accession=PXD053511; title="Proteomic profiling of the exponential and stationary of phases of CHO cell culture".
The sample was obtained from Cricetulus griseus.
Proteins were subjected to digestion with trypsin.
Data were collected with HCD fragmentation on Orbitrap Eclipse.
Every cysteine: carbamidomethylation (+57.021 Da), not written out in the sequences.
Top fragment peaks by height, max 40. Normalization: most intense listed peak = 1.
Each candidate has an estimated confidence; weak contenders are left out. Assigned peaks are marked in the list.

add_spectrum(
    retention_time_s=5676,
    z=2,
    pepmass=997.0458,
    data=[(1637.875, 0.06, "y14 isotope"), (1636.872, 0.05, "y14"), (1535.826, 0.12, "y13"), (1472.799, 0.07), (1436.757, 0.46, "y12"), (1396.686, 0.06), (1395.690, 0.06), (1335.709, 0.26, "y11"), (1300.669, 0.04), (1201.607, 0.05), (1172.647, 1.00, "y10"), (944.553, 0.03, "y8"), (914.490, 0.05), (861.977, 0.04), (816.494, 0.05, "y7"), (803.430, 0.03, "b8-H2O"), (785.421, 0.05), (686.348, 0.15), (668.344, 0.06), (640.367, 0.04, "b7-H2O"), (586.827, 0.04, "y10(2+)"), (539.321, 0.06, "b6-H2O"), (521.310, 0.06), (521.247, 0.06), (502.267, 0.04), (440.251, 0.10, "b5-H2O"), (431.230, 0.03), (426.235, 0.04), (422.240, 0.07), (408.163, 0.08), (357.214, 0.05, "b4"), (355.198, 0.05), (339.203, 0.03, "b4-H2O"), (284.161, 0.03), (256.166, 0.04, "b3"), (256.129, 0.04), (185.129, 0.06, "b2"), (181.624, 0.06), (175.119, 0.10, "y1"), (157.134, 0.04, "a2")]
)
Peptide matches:
- AIATTVTYPMQTVQSILR	99%
PTMs: none
Error: +2.8 ppm
Matched intensity: 69%
Bonds covered: 10 of 17
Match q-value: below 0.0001
From protein: Peroxisomal membrane protein PMP34 (Slc25a17, G3IGY2)
Position in protein: 214-231
Species: Cricetulus griseus